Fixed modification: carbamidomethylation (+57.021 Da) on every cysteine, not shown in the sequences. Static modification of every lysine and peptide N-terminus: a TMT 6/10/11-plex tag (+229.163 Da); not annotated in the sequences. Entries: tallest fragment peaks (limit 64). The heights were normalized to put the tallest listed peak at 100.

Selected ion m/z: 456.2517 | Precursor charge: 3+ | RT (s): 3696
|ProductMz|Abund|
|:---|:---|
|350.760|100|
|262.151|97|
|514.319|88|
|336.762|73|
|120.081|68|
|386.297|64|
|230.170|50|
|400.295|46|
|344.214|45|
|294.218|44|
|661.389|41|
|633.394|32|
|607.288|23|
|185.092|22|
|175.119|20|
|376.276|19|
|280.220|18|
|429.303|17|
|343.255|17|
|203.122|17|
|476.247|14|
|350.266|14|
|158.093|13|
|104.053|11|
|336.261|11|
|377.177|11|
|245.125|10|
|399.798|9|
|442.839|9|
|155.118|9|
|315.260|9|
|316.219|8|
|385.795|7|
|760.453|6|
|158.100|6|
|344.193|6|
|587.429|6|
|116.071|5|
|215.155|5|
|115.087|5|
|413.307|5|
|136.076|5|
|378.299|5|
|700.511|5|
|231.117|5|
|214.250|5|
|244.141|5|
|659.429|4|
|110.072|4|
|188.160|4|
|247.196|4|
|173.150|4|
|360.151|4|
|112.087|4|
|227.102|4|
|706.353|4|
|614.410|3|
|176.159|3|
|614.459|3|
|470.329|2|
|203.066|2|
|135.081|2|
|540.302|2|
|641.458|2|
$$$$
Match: NIGFVMVDSR (0.99)
Explained intensity: 51%; Bonds covered: 8 of 9; From protein: Calsequestrin-2 (Casq2, O09161); Order taken from the database: I2-G3
Fragment matches: 104.053 immonium M, 112.087 immonium R-17, 120.081 immonium F, 158.093 y(1)-17, 175.119 y(1), 203.066 int(DS), 203.122 int(VM-28), 230.170 intact tag, 231.117 int(VM), 244.141 y(2)-18, 245.125 y(2)-17, 262.151 y(2), 316.219 a(1), 344.214 b(1), 360.151 y(3)-17, 377.177 y(3), 429.303 a(2), 476.247 y(4), 514.319 b(3), 607.288 y(5), 633.394 a(4), 661.389 b(4), 706.353 y(6), 760.453 b(5)

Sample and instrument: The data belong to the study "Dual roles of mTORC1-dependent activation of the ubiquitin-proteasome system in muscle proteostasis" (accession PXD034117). This sample is of Mus musculus origin. Sample details: material: skeletal muscle. Protein cleavage by trypsin. Analysis was carried out on Q Exactive HF.